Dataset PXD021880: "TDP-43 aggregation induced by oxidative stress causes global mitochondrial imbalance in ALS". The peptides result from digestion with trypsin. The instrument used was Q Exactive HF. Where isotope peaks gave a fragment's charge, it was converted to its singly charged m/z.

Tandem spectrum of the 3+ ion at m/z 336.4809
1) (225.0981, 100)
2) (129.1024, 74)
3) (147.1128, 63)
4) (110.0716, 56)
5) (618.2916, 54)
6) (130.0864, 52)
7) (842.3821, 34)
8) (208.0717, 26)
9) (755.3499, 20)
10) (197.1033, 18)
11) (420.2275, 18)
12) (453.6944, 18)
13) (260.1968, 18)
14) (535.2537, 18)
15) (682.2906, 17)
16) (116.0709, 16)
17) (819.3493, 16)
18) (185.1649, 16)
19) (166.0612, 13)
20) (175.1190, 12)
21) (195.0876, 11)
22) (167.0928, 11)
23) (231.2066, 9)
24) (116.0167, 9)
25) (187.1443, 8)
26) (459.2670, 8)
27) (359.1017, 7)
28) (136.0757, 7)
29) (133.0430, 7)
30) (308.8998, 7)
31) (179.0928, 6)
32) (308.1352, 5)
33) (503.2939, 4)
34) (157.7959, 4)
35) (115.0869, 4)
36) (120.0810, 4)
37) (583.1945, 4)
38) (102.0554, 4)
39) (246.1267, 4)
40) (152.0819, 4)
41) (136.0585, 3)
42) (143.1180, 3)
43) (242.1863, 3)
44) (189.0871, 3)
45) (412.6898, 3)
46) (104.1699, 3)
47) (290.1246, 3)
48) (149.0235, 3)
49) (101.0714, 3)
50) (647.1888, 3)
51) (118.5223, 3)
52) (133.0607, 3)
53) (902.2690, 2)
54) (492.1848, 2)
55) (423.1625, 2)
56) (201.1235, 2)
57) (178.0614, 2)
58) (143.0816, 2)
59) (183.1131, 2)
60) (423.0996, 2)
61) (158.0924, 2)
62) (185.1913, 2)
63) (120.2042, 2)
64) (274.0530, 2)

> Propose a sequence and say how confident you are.
TSHM[Oxidation]DC[Carbamidomethyl]IK (99%)

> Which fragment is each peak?
* 110.0716 = immonium H
* 129.1024 = y1-18
* 130.0864 = y1-17
* 133.0430 = immonium C(cam)
* 147.1128 = y1
* 189.0871 = b2
* 242.1863 = y2-18
* 260.1968 = y2
* 308.1352 = b3-18
* 420.2275 = y3
* 423.0996 = int M[Oxidation]DC[Carbamidomethyl]
* 453.6944 = y7^2
* 535.2537 = y4
* 618.2916 = y5-64
* 682.2906 = y5
* 755.3499 = y6-64
* 819.3493 = y6
* 842.3821 = y7-64

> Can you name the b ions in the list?
b2.